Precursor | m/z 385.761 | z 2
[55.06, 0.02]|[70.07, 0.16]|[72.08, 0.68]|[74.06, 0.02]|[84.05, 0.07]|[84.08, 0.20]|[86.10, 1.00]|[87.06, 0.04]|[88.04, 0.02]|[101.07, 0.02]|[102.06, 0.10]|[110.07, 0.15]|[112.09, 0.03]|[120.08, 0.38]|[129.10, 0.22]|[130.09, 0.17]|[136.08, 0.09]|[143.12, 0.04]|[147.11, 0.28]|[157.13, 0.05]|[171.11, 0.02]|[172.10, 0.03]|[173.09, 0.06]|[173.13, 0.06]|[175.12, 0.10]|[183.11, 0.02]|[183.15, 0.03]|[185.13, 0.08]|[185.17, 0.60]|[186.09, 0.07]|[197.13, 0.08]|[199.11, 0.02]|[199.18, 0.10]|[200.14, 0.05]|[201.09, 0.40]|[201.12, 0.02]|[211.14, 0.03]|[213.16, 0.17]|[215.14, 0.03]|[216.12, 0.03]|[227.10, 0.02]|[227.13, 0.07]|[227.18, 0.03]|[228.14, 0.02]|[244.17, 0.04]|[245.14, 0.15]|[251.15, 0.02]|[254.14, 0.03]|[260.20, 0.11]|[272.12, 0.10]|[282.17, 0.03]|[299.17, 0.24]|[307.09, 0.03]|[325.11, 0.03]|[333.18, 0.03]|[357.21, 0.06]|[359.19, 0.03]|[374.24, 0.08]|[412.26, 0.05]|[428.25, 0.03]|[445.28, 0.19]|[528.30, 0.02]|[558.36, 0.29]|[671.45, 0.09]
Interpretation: VLIANLK 99%
Mods: none | Molecular formula: C36H67N9O9 | Monoisotopic mass: 769.5062 Da | Share of listed intensity explained: 65% | Bonds covered: 6 of 6
Ions assigned:
[55.06, 0.02] (n/a)|[70.07, 0.16] (n/a)|[72.08, 0.68] (Imm-V)|[74.06, 0.02] (n/a)|[84.05, 0.07] (n/a)|[84.08, 0.20] (Imm-K-NH3)|[86.10, 1.00] (Imm-L/I)|[87.06, 0.04] (Imm-N)|[88.04, 0.02] (n/a)|[101.07, 0.02] (n/a)|[102.06, 0.10] (n/a)|[110.07, 0.15] (n/a)|[112.09, 0.03] (n/a)|[120.08, 0.38] (n/a)|[129.10, 0.22] (y(1)-H2O)|[130.09, 0.17] (y(1)-NH3)|[136.08, 0.09] (n/a)|[143.12, 0.04] (n/a)|[147.11, 0.28] (y(1))|[157.13, 0.05] (int. IA-CO)|[171.11, 0.02] (n/a)|[172.10, 0.03] (n/a)|[173.09, 0.06] (n/a)|[173.13, 0.06] (n/a)|[175.12, 0.10] (n/a)|[183.11, 0.02] (n/a)|[183.15, 0.03] (n/a)|[185.13, 0.08] (int. IA)|[185.17, 0.60] (a(2))|[186.09, 0.07] (int. AN)|[197.13, 0.08] (n/a)|[199.11, 0.02] (n/a)|[199.18, 0.10] (int. LI-CO)|[200.14, 0.05] (int. NL-CO)|[201.09, 0.40] (n/a)|[201.12, 0.02] (n/a)|[211.14, 0.03] (n/a)|[213.16, 0.17] (b(2))|[215.14, 0.03] (n/a)|[216.12, 0.03] (n/a)|[227.10, 0.02] (n/a)|[227.13, 0.07] (n/a)|[227.18, 0.03] (int. LI)|[228.14, 0.02] (int. NL)|[244.17, 0.04] (n/a)|[245.14, 0.15] (n/a)|[251.15, 0.02] (n/a)|[254.14, 0.03] (n/a)|[260.20, 0.11] (y(2))|[272.12, 0.10] (n/a)|[282.17, 0.03] (n/a)|[299.17, 0.24] (int. IAN)|[307.09, 0.03] (n/a)|[325.11, 0.03] (n/a)|[333.18, 0.03] (n/a)|[357.21, 0.06] (y(3)-NH3)|[359.19, 0.03] (n/a)|[374.24, 0.08] (y(3))|[412.26, 0.05] (int. LIAN)|[428.25, 0.03] (y(4)-NH3)|[445.28, 0.19] (y(4))|[528.30, 0.02] (n/a)|[558.36, 0.29] (y(5))|[671.45, 0.09] (y(6))

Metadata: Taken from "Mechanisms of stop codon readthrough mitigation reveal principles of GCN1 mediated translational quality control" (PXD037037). The study covers Caenorhabditis elegans and Homo sapiens. The sample was digested using trypsin. For these measurements the instrument was Q Exactive HF and fragmentation was done by HCD.